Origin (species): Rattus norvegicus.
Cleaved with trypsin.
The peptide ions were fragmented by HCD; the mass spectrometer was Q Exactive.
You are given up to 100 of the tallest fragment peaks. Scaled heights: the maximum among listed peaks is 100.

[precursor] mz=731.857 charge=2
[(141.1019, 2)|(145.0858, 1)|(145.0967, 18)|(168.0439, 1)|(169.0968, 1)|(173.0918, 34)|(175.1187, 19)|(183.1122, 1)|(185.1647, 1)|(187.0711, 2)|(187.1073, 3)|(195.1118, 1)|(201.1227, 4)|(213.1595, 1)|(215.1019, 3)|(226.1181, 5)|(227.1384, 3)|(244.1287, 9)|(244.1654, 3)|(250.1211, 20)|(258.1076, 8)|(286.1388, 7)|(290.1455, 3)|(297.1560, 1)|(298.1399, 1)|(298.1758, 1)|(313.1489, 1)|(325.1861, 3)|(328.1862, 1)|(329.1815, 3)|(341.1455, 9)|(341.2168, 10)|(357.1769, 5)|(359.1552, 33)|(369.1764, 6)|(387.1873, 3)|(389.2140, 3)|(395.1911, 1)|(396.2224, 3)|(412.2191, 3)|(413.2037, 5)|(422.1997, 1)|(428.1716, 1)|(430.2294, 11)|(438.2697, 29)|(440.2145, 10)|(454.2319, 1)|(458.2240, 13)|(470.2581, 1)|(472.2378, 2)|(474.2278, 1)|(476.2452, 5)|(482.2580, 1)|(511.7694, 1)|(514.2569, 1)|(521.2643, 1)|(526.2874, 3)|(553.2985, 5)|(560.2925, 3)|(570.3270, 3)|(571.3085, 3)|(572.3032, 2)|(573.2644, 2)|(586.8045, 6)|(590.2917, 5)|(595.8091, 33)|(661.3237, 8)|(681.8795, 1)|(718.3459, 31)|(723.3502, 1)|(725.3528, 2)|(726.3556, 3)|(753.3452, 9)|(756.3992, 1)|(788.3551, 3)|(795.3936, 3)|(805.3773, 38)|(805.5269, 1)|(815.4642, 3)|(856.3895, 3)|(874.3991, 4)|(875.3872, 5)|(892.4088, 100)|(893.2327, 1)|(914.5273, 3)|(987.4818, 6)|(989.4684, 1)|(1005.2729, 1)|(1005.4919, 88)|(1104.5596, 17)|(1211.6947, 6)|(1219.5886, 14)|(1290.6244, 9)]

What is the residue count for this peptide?
Number of residues: 15.

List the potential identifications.
TAADVLSSGANSVDR, almost certain, 99%

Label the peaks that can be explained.
a2 (145.0967); internal SV-H2O (169.0968); b2 (173.0918); y1 (175.1187); internal LS-H2O (183.1122); internal VL-CO (185.1647); internal AD (187.0711); internal SV (187.1073); internal LS (201.1227); internal VL (213.1595); internal DV (215.1019); b3-H2O (226.1181); b3 (244.1287); internal AAD (258.1076); internal ADV (286.1388); y2 (290.1455); internal DVL (328.1862); b4-H2O (341.1455); internal AADV (357.1769); b4 (359.1552); y3 (389.2140); a5 (430.2294); b5-H2O (440.2145); b5 (458.2240); y4 (476.2452); b6-H2O (553.2985); b6 (571.3085); y5-NH3 (573.2644); y5 (590.2917); y6 (661.3237); y7 (718.3459); precursor-NH3²⁺ (723.3502); y8-NH3 (788.3551); y8 (805.3773); y9-H2O (874.3991); y9-NH3 (875.3872); y9 (892.4088); y10 (1005.4919); y11 (1104.5596); y12 (1219.5886); y13 (1290.6244)

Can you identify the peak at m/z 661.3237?
The ion at m/z 661.3237 is y6, corresponding to the last 6 residues (ANSVDR), charge 1+.

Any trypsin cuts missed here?
No, none.

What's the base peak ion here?
m/z 892.4088 is identified as y9, representing the last 9 residues (SSGANSVDR), charge 1+.

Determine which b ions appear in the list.
b2, b3, b4, b5 and b6.